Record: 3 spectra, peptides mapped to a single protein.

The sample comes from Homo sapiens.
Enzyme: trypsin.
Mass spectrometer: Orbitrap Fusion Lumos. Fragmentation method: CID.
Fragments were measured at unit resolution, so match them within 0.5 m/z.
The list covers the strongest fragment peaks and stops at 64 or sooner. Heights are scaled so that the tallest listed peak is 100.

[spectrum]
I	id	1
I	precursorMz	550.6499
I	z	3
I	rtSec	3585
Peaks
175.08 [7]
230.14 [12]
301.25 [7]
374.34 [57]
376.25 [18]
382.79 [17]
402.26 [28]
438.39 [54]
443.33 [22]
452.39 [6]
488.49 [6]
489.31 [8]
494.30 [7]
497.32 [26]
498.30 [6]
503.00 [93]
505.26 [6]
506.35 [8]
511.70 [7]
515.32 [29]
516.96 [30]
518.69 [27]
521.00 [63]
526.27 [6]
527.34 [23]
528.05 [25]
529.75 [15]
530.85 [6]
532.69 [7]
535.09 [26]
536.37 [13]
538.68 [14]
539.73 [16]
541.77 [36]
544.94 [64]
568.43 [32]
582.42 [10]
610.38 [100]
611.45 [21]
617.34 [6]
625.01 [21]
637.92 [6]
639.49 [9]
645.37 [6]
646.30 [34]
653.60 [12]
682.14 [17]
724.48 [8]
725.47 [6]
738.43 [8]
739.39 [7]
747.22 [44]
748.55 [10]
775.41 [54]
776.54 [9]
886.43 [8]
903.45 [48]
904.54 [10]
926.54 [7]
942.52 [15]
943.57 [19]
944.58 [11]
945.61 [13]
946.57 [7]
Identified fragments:
mz,ion
175.08,y1
402.26,y4
515.32,y5
646.30,y6
775.41,y7
903.45,y8
452.39,y8 2+
521.00,y9 2+
301.25,b1
497.32,b3
610.38,b4
374.34,b5 2+
438.39,b6 2+
503.00,b7 2+
568.43,b8 2+
625.01,b9 2+
653.60,b10 2+
682.14,b11 2+
738.43,b12 2+
886.43,y8-NH3
443.33,y8-H2O 2+
511.70,y9-H2O 2+
582.42,a4
544.94,precursor-H2O 3+
611.45,b4 isotope
776.54,y7 isotope
904.54,y8 isotope
Ranking:
#1 (tmt)-APVIHQEMIGGLR - 99%

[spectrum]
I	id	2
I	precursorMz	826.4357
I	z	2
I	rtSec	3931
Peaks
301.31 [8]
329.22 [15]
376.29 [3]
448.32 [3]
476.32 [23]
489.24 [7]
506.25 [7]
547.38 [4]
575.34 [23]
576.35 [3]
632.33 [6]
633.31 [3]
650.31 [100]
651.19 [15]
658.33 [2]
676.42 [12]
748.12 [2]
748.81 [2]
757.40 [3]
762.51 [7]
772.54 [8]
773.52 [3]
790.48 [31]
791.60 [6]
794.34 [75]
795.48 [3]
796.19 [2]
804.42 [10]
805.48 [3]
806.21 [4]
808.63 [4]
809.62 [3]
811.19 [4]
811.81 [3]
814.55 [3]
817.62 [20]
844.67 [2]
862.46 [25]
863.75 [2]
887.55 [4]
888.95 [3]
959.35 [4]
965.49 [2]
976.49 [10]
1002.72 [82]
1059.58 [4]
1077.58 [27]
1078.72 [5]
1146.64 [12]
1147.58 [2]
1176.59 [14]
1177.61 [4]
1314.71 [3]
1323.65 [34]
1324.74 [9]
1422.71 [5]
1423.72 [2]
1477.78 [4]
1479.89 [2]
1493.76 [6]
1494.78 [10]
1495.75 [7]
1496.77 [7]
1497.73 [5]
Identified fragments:
mz,ion
506.25,y4
650.31,y6
862.46,y8
976.49,y9
1077.58,y10
1176.59,y11
1323.65,y12
329.22,b1
476.32,b2
575.34,b3
676.42,b4
790.48,b5
887.55,b6
1002.72,b7
1146.64,b9
1314.71,b11
1477.78,b12
489.24,y4-NH3
632.33,y6-H2O
959.35,y9-NH3
658.33,b4-H2O
772.54,b5-H2O
301.31,a1
448.32,a2
547.38,a3
762.51,a5
817.62,precursor-H2O 2+
651.19,y6 isotope
791.60,b5 isotope
1078.72,y10 isotope
1147.58,b9 isotope
1177.61,y11 isotope
1324.74,y12 isotope
Ranking:
#1 (tmt)-VFVTNPDGSPAYR - 99%

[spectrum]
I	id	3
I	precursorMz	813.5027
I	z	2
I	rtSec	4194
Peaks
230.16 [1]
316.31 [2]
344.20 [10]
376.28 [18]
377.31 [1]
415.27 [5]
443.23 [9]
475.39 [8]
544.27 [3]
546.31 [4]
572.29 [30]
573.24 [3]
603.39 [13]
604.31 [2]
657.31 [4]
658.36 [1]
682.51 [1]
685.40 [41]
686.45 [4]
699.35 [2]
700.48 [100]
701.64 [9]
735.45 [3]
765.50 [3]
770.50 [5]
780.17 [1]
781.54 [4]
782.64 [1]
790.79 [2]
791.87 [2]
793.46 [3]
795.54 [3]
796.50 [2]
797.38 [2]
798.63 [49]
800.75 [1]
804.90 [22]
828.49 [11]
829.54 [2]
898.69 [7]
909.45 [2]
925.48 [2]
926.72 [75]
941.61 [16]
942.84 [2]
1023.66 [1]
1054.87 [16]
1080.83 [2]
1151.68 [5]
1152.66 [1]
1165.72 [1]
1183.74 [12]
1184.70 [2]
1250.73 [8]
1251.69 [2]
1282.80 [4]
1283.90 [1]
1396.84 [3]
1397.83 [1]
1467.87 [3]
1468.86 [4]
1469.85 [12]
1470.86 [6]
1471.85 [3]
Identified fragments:
mz,ion
376.28,y1
475.39,y2
546.31,y3
603.39,y4
700.48,y5
828.49,y6
941.61,y7
1054.87,y8
1183.74,y9
1282.80,y10
344.20,b1
443.23,b2
572.29,b3
685.40,b4
798.63,b5
926.72,b6
1023.66,b7
1151.68,b9
1250.73,b10
1165.72,y9-H2O
781.54,b5-NH3
415.27,a2
544.27,a3
657.31,a4
770.50,a5
377.31,y1 isotope
573.24,b3 isotope
604.31,y4 isotope
686.45,b4 isotope
701.64,y5 isotope
782.64,b5-NH3 isotope
829.54,y6 isotope
1152.66,b9 isotope
1184.70,y9 isotope
1251.69,b10 isotope
1283.90,y10 isotope
Ranking:
#1 (tmt)-NVELIQPGAVK(tmt) - 99%

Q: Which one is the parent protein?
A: Complement C3 (C3, P01024).